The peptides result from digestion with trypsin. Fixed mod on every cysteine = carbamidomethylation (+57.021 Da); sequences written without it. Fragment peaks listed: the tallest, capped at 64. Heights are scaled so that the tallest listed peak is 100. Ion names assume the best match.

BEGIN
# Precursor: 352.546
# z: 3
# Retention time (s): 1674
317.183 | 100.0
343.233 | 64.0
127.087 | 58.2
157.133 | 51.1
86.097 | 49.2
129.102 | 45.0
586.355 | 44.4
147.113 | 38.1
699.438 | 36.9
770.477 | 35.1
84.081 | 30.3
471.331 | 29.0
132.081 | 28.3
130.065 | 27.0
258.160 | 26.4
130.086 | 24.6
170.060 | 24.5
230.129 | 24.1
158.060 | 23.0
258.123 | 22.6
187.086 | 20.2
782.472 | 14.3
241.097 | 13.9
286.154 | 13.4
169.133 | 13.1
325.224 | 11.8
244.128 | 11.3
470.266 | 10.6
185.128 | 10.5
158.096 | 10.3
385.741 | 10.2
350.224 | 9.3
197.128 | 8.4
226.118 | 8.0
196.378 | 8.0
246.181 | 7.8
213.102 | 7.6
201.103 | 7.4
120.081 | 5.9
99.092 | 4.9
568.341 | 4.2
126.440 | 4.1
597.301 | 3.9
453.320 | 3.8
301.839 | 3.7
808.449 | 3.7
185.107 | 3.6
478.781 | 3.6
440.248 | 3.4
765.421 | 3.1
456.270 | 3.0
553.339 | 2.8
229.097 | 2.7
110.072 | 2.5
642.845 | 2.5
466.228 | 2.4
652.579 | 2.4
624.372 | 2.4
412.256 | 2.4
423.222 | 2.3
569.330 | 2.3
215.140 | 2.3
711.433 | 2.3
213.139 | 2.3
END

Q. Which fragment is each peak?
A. 147.11 = y(1) | 246.18 = y(2) | 343.23 = y(3) | 471.33 = y(4) | 586.36 = y(5) | 699.44 = y(6) | 350.22 = y(6)²⁺ | 770.48 = y(7) | 385.74 = y(7)²⁺ | 478.78 = y(8)²⁺ | 286.15 = b(2) | 129.10 = y(1)-H2O | 130.09 = y(1)-NH3 | 325.22 = y(3)-H2O | 453.32 = y(4)-H2O | 568.34 = y(5)-H2O | 569.33 = y(5)-NH3 | 470.27 = y(8)-NH3²⁺ | 258.16 = a(2) | 440.25 = internal DKPV | 84.08 = imm K-NH3 | 86.10 = imm L/I

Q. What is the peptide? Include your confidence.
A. VWALDKPVK, probability 99%

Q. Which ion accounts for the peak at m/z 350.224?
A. m/z 350.224 is due to y(6)²⁺, that is, the last 6 residues (LDKPVK), charge 2+.

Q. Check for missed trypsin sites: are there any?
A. None present.

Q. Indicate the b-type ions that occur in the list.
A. b2.

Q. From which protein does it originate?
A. E3 ubiquitin-protein ligase PEP5 (SMACR_04158, A0A8S8ZQ59), residues 104 to 112.